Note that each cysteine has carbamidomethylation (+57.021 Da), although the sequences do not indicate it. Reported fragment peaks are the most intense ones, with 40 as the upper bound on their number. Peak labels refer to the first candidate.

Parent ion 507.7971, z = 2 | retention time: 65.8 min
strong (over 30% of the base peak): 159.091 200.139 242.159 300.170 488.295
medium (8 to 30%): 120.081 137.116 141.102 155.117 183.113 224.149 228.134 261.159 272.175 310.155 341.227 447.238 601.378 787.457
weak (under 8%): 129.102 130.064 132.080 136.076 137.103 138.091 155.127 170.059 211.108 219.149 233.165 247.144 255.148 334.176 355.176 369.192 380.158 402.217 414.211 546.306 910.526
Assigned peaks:
  155.127 y1 +K(+8.01)
  242.159 y2 +S
  341.227 y3 +V
  488.295 y4 +F
  601.378 y5 +I
  787.457 y6 +W
  228.134 b2 +NL
  414.211 b3 +W
  137.116 y1-H2O
  224.149 y2-H2O
  211.108 b2-NH3
  200.139 a2
  219.149 internal FV-CO
  233.165 internal IF-CO
  247.144 internal FV
  261.159 internal IF
  272.175 internal LW-CO
  300.170 internal LW
  334.176 internal FVS
  447.238 internal WIF
  546.306 internal WIFV
  120.081 F immonium
  159.091 W immonium
Candidate: NLWIFVSK(+8.01), near certain, 99%
Formula: C44[13C]6H75N9[15N]2O11
Calculated mass: 1013.5790 Da
Mass error: +0.7 ppm
Intensity explained: 79%
Bonds covered: 6 of 7
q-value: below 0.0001
Residues the ladder does not order: N1-L2

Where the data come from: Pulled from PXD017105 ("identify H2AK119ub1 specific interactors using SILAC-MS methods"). Sample source (organism): Homo sapiens. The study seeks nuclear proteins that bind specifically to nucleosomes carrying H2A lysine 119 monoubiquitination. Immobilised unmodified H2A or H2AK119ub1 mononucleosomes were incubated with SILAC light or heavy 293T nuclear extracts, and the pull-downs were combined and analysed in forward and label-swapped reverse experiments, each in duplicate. Experimental condition: strain: HEK293T; material: nuclear extract pull-down; extract: mononucleosome pull-down, in-gel digest; bait: H2AK119ub1 mononucleosome and unmodified H2A mononucleosome mixed. The sample was digested using trypsin. Spectra were recorded on Q Exactive using HCD fragmentation.